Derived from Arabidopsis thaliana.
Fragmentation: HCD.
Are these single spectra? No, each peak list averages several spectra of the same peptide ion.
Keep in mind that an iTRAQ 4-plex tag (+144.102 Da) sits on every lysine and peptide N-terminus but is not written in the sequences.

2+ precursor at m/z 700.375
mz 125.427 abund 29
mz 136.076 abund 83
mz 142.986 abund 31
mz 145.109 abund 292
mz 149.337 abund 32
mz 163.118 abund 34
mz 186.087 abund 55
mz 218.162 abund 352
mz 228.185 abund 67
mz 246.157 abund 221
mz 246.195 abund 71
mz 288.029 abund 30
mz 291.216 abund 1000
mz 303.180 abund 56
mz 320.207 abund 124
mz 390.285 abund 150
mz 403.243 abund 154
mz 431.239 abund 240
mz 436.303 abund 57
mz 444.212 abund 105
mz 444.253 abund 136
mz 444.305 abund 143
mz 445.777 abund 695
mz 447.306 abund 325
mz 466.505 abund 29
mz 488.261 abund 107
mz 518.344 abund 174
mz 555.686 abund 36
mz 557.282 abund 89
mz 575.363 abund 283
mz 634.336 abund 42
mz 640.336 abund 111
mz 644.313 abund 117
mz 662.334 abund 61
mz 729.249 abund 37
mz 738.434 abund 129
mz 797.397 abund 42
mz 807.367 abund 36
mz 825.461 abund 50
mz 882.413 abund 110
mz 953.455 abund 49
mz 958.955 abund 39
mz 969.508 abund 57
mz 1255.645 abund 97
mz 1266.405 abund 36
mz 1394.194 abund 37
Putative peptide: TGQGSSYGAGVK
Certainty: firm, 99%
Alternative assignments: none found
Formula: C54[13C]6H98N16[15N]2O20
Monoisotopic mass: 1398.7347 Da
Share of listed intensity explained: 68%
Order not fixed by the main ion series: none
Marked peaks:
  136.076 imm Y
  145.109 whole tag
  186.087 int. GQ
  218.162 a1
  246.157 b1
  291.216 y1
  303.180 b2
  390.285 y2
  403.243 a3
  431.239 b3
  447.306 y3
  488.261 b4
  518.344 y4
  557.282 b5-H2O
  575.363 y5
  634.336 a6
  644.313 b6-H2O
  662.334 b6
  738.434 y6
  807.367 b7-H2O
  825.461 y7
  882.413 b8
  953.455 b9
  969.508 y9